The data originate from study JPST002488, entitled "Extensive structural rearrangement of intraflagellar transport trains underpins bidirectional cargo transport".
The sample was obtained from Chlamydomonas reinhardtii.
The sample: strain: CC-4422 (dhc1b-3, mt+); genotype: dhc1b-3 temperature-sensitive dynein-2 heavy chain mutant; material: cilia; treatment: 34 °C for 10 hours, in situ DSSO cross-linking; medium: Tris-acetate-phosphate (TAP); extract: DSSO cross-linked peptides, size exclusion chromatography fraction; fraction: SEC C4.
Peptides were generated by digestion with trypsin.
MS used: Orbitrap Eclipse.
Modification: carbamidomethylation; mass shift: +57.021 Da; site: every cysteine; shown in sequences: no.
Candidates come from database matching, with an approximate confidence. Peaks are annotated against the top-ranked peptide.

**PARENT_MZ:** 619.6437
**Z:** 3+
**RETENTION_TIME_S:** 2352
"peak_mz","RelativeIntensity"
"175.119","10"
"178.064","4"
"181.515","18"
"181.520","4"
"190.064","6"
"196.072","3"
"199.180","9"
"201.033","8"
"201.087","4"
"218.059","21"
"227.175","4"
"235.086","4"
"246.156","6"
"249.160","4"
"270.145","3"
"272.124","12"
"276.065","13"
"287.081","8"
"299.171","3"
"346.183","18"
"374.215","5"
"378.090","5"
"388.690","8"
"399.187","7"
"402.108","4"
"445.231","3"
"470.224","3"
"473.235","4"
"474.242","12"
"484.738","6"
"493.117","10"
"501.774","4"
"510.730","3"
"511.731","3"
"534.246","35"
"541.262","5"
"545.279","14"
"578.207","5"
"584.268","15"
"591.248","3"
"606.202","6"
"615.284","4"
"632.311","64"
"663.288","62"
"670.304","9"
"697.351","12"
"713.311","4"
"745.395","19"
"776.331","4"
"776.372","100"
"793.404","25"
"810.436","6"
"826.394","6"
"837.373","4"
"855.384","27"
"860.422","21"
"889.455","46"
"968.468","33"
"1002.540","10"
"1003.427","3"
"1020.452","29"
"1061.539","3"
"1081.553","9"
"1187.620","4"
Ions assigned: 175.119 [y(1)], 199.180 [internal-II-CO], 201.087 [internal-AE], 227.175 [internal-II], 246.156 [y(2)], 270.145 [internal-PTA], 272.124 [b(3)], 299.171 [internal-GQI], 374.215 [y(3)], 388.690 [y(6) 2+], 399.187 [internal-AEPT], 445.231 [y(7) 2+], 470.224 [b(5)], 501.774 [y(8) 2+], 534.246 [y(4)], 541.262 [b(6)], 584.268 [internal-PTAEGQ], 663.288 [y(5)], 670.304 [b(7)], 776.372 [y(6)], 793.404 [y(14) 2+], 837.373 [b(9)-H2O], 855.384 [b(9)], 889.455 [y(7)], 968.468 [b(10)], 1002.540 [y(8)], 1081.553 [b(11)], 1187.620 [y(10)]
Assignment: AAEPTAEGQIIIECQAR
Confidence in the match: secure
Close rivals: none in contention
Mods: only the fixed ones
Chemical formula: C77H129N23O28S
Explained intensity: 56%
Bonds covered: 12 of 16
Protein: Calponin-homology (CH) domain-containing protein (CHLRE_17g704300v5, A0A2K3CP55)
Location: 2202-2218
Stretches of unproven order: A1-E3, P4-T5, G8-Q9